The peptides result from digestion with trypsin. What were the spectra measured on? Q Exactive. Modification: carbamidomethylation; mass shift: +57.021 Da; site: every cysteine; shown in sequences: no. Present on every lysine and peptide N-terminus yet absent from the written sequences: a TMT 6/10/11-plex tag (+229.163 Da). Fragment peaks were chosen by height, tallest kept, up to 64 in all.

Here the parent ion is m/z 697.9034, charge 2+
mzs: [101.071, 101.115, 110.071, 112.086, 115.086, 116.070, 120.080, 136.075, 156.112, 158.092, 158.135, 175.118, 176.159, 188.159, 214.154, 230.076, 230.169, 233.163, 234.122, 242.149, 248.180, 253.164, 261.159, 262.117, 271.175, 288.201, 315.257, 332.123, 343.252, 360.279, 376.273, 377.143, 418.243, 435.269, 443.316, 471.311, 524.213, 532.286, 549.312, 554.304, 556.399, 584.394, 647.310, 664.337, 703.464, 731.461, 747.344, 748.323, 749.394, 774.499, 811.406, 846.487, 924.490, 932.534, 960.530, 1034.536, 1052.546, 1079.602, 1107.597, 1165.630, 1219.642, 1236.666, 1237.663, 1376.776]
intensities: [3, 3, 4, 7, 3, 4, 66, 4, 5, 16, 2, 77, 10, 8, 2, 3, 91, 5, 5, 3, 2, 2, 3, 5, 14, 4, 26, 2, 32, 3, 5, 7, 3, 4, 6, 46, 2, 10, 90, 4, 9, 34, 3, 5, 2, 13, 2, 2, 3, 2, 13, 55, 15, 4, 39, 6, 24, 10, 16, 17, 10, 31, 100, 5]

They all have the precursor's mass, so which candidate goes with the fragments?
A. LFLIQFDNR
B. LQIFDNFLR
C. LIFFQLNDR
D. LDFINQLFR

Pick B, LQIFDNFLR. Match counts for b and y ions: 3 for A, 15 for B, 3 for C and 5 for D.

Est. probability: 99%
Explained peaks:
| m/z | ion |
|---|---|
| 101.071 | imm. Q |
| 112.086 | imm. R-NH3 |
| 120.080 | imm. F |
| 158.092 | y1-NH3 |
| 175.118 | y1 |
| 214.154 | internal-QI-CO |
| 230.076 | internal-DN |
| 230.169 | tag ion |
| 233.163 | internal-IF-CO |
| 234.122 | internal-NF-CO |
| 242.149 | internal-QI |
| 261.159 | internal-IF |
| 262.117 | internal-NF |
| 271.175 | y2-NH3 |
| 288.201 | y2 |
| 315.257 | a1 |
| 343.252 | b1 |
| 377.143 | internal-FDN |
| 418.243 | y3-NH3 |
| 435.269 | y3 |
| 443.316 | a2 |
| 471.311 | b2 |
| 524.213 | internal-FDNF |
| 532.286 | y4-NH3 |
| 549.312 | y4 |
| 556.399 | a3 |
| 584.394 | b3 |
| 647.310 | y5-NH3 |
| 664.337 | y5 |
| 703.464 | a4 |
| 731.461 | b4 |
| 811.406 | y6 |
| 846.487 | b5 |
| 924.490 | y7 |
| 932.534 | a6 |
| 960.530 | b6 |
| 1034.536 | y8-H2O |
| 1052.546 | y8 |
| 1079.602 | a7 |
| 1107.597 | b7 |